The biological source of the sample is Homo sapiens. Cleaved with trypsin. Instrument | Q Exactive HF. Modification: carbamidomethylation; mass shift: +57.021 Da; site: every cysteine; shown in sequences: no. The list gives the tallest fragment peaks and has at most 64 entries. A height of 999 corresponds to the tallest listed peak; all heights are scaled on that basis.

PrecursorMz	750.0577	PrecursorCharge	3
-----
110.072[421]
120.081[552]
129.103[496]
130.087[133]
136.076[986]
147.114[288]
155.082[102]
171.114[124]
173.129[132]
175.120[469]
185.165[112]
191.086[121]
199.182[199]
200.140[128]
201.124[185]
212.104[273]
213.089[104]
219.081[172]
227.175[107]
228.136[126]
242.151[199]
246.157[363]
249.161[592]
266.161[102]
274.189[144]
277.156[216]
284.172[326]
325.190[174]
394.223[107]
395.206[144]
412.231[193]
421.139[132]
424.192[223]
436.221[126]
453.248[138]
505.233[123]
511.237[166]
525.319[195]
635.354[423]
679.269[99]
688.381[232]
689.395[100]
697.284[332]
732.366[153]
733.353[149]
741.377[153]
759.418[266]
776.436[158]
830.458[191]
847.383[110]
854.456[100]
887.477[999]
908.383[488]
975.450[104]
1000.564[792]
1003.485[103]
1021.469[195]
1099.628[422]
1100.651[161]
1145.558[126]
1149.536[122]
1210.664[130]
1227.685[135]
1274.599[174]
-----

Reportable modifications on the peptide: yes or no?
Yes (oxidation on M3).

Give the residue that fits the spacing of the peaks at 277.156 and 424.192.
The residue mass of methionine (M) with oxidation is 147.035, which matches the gap of 147.036.

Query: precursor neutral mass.
2247.151 Da = 3 × (m/z − 1.00728).

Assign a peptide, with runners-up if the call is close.
YLM[+15.9949]ASDPNLQVLGAAYIQHK
Certainty: almost certain
Competing matches: none close

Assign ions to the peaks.
ion	m/z
imm(H)	110.072
y1-H2O	129.103
y1-NH3	130.087
imm(Y)	136.076
y1	147.114
internal-LG	171.114
internal-M[+15.9949]A-CO	191.086
internal-NL-CO	200.140
internal-PN	212.104
internal-DP	213.089
internal-M[+15.9949]A	219.081
internal-NL	228.136
internal-LQ	242.151
a2	249.161
y2-H2O	266.161
b2	277.156
y2	284.172
internal-PNL	325.190
y3-H2O	394.223
y3-NH3	395.206
y3	412.231
internal-M[+15.9949]ASD	421.139
b3	424.192
internal-PNLQ	453.248
y4	525.319
b6-H2O	679.269
y5	688.381
b6	697.284
y6	759.418
y14^2	776.436
y7	830.458
y8	887.477
b8	908.383
y9	1000.564
b9	1021.469
y10	1099.628
b10	1149.536
y11-NH3	1210.664
y11	1227.685

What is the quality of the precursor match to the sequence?
With a calculated m/z of 750.0525, the error comes to +6.9 ppm.

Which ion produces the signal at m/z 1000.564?
The m/z 1000.564 peak is y9, meaning the last 9 residues (LGAAYIQHK), charge 1+.